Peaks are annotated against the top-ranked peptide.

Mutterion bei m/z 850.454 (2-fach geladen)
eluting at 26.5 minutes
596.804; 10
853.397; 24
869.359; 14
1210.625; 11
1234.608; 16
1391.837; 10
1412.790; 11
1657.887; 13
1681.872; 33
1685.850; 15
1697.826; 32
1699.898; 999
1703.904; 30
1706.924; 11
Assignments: none
Assignment: no reliable match
Observed mass: 1698.893 Da

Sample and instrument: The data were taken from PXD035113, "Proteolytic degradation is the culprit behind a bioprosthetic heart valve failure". The material is from Homo sapiens. Proteins were subjected to digestion with trypsin. Analysis was carried out on maXis.